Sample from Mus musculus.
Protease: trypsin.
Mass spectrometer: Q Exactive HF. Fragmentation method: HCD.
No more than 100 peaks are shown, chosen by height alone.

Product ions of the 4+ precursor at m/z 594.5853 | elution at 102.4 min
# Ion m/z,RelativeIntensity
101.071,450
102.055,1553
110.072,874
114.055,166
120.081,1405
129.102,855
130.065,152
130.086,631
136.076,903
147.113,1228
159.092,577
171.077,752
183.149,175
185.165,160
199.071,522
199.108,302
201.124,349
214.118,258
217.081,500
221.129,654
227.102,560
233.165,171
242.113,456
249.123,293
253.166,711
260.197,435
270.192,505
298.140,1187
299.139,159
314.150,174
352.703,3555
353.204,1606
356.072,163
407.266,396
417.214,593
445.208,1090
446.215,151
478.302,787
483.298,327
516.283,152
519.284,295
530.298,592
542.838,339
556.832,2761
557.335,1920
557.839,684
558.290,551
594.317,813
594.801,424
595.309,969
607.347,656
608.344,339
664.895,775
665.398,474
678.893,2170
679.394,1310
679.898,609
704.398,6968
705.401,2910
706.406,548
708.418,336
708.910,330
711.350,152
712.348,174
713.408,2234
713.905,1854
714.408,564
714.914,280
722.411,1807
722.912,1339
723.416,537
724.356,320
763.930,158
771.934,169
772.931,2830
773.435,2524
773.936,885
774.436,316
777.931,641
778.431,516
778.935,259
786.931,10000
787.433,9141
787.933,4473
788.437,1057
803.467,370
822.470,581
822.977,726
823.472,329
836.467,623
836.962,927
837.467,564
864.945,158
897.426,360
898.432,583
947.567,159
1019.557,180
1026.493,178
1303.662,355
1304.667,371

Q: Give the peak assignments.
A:
* 147.11 = y1
* 260.20 = y2
* 407.27 = y3
* 478.30 = y4
* 607.35 = y5
* 704.40 = y6
* 352.70 = y6^2
* 803.47 = y7
* 270.19 = b2
* 483.30 = b8^2
* 556.83 = b9^2
* 678.89 = b11^2
* 722.41 = b12^2
* 786.93 = b13^2
* 836.47 = b14^2
* 129.10 = y1-H2O
* 130.09 = y1-NH3
* 253.17 = b2-NH3
* 713.41 = b12-H2O^2
* 777.93 = b13-H2O^2
* 199.07 = internal SE-H2O
* 199.11 = internal PE-CO
* 217.08 = internal SE
* 221.13 = internal TF-CO
* 227.10 = internal PE
* 249.12 = internal TF
* 298.14 = internal PEA
* 445.21 = internal PEAF
* 558.29 = internal PEAFL
* 102.06 = E immonium
* 120.08 = F immonium
* 353.20 = y6^2 M+1
* 446.22 = internal PEAF M+1
* 557.34 = b9^2 M+1
* 557.84 = b9^2 M+2
* 679.39 = b11^2 M+1
* 679.90 = b11^2 M+2
* 705.40 = y6 M+1
* 706.41 = y6 M+2
* 713.91 = b12-H2O^2 M+1
* 714.41 = b12-H2O^2 M+2
* 714.91 = b12-H2O^2 M+3
* 722.91 = b12^2 M+1
* 723.42 = b12^2 M+2
* 778.43 = b13-H2O^2 M+1
* 778.94 = b13-H2O^2 M+2
* 787.43 = b13^2 M+1
* 787.93 = b13^2 M+2
* 788.44 = b13^2 M+3
* 836.96 = b14^2 M+1
* 837.47 = b14^2 M+2

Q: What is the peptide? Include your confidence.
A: IRPVIERTFPFSEVPEAFLK, secure